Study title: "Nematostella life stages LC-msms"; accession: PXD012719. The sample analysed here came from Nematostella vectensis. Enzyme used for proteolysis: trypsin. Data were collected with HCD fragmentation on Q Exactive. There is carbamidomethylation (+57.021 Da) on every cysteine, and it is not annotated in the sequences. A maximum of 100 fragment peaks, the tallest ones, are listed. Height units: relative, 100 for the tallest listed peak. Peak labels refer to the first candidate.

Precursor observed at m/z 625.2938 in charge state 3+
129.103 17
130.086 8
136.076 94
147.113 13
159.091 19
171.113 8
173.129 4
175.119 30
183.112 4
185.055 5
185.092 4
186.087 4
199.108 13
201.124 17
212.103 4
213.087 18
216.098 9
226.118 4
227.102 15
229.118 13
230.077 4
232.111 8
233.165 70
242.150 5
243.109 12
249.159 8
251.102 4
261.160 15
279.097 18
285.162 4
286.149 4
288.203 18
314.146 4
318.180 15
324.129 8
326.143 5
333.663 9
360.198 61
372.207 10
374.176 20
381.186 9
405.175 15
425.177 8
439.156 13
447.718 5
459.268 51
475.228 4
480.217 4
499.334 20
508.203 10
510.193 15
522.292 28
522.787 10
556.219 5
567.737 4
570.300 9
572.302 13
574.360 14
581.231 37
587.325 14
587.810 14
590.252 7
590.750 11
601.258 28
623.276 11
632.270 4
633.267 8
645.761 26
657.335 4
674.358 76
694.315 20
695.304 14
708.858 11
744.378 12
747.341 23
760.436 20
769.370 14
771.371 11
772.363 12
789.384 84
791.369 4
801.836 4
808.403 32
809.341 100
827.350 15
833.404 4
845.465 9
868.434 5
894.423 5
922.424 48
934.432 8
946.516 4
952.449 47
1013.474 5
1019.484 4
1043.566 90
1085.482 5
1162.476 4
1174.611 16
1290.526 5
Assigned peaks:
  136.076 imm Y
  175.119 y1
  186.087 GQ internal
  201.124 LD-CO internal
  216.098 SQ internal
  229.118 LD internal
  251.102 YD-CO internal
  279.097 YD internal
  286.149 y2-NH3
  324.129 b3
  360.198 y3
  405.175 b8^2
  439.156 b4
  459.268 y4
  510.193 b5
  570.300 y5-NH3
  581.231 b6
  587.325 y5
  657.335 y6-NH3
  674.358 y6
  694.315 b7
  771.371 y7-H2O
  772.363 y7-NH3
  789.384 y7
  809.341 b8
  922.424 b9
  934.432 y8-H2O
  952.449 y8
  1085.482 b10
Candidates, best first:
1. GEHDAALDIYDSQVGQR, very strong
Mods: none | Chemical formula: C78H120N24O30 | Calculated monoisotopic mass: 1872.8602 Da | Intensity explained: 49% | Bond coverage: 13 of 16 | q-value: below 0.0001 | Source protein: Tetratricopeptide repeat protein 38 (NEMVEDRAFT_v1g141816, A7T1J3) | Protein positions: 229-245 | Measured neutral mass: 1872.860 Da